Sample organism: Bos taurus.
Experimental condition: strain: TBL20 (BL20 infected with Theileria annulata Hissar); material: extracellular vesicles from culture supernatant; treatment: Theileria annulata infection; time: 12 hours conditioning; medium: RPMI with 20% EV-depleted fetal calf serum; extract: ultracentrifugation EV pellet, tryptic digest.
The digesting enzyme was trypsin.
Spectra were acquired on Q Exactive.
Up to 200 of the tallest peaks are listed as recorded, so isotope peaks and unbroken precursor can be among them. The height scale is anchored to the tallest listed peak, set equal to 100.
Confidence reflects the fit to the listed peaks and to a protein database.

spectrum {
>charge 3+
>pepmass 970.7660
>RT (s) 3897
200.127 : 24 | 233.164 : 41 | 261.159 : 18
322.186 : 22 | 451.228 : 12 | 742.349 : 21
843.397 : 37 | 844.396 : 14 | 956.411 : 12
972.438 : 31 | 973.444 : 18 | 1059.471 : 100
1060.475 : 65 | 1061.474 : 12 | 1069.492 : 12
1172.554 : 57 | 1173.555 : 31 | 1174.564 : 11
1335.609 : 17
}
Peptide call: LFEGENEHLSSMNSYLSETYQEFR - 90%
Mods: none | Elemental formula: C127H184N32O45S | Explained intensity: 96% | Protein match: IQ motif containing GTPase activating protein 2 (IQGAP2, A0AAA9TLU6) | Location: 1157-1180 | Taxon: Bos taurus | Observed mass: 2909.276 Da | Stretches of unproven order: L1-F2, E3-H8, S10-S14, Y20-Q21, F23-R24
Identified fragments: a2 = 233.164, b2 = 261.159, y2 = 322.186, y3 = 451.228, y5 = 742.349, y6 = 843.397, y6 isotope = 844.396, b8 = 956.411, y7 = 972.438, y7 isotope = 973.444, y8 = 1059.471, y8 isotope = 1060.475, y8 2nd isotope = 1061.474, b9 = 1069.492, y9 = 1172.554, y9 isotope = 1173.555, y9 2nd isotope = 1174.564, y10 = 1335.609